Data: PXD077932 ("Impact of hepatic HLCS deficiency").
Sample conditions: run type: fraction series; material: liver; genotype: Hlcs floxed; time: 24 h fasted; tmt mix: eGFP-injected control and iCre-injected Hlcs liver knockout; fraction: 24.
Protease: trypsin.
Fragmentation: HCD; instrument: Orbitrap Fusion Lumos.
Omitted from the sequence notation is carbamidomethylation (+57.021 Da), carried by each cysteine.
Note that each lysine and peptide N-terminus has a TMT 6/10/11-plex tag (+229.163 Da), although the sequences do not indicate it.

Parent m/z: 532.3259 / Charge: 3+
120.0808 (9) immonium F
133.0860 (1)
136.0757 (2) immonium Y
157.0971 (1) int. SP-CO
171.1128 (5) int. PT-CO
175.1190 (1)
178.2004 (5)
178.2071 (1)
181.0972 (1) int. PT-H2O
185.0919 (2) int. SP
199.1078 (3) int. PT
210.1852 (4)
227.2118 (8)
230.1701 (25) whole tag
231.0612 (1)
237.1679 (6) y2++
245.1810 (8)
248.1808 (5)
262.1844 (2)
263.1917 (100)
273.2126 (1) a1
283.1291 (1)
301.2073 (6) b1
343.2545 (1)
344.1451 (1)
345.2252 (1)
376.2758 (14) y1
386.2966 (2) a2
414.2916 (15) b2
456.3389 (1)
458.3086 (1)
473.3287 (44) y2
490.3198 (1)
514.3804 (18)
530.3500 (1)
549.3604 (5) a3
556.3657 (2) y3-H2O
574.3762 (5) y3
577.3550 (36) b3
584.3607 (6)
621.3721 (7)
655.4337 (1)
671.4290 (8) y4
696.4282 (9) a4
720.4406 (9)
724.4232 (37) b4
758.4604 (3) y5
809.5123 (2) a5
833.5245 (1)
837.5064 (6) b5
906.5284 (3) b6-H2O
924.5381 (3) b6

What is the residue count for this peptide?
10 residues long.

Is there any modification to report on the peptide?
No, none.

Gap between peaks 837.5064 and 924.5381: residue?
The difference is 87.0317, which corresponds to serine (S), residue mass 87.0320.

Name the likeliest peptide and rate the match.
ALYFISPTPK (secure)

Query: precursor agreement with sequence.
Theoretical m/z 532.3251; mass error +1.4 ppm.

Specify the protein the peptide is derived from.
Syntaxin-binding protein 3 (Stxbp3, Q60770), residues 77 to 86; it is shared, with other genes numbering 1.

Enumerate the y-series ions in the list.
y1, y2, y3, y4 and y5.

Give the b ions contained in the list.
b1, b2, b3, b4, b5 and b6.